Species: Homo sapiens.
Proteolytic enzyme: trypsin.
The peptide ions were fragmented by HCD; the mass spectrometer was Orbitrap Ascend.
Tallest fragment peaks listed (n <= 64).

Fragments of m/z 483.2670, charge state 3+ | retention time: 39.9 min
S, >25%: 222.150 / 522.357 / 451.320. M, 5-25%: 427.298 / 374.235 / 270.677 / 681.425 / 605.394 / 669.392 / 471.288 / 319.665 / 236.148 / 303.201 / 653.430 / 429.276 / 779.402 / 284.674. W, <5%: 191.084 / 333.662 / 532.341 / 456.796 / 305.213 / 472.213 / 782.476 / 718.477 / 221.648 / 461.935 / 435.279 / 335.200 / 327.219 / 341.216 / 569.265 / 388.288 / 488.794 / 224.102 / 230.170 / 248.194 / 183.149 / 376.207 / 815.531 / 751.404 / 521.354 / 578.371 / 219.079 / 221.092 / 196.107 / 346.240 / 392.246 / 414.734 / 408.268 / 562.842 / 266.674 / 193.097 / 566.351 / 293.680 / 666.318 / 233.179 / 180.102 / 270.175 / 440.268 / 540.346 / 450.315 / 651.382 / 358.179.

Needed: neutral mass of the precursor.
In daltons, 1446.779, from (m/z − 1.00728) × 3.

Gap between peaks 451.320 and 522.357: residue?
The residue matching the gap of 71.037 is alanine (A), residue mass 71.037.

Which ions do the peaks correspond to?
y3-CH4SO²⁺	303.20
whole tag	305.21
y3²⁺	335.20
int(PLM[+15.9949])	358.18
y5-CH4SO²⁺	408.27
y5²⁺	440.27
y1	451.32
y6-CH4SO²⁺	456.80
precursor-CH4SO³⁺	461.94
b2-H3PO4	471.29
b1	472.21
y6²⁺	488.79
y2	522.36
b2	569.27
y3-CH4SO	605.39
y3-H2O	651.38
b3	666.32
y3	669.39
b4-H3PO4	681.43
y4-CH4SO	718.48
a4	751.40
b4	779.40
y4	782.48
y5-CH4SO	815.53

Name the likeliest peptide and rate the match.
[+304.2071]-S[+79.9663]PPLM[+15.9949]AK[+304.2071]
Conf.: high

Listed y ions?
y1, y2, y3, y4, y5 and y6.

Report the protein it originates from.
DENN domain-containing protein 4C (DENND4C, Q5VZ89), residues 741 to 747.

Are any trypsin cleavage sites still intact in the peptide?
Missed cleavages: none.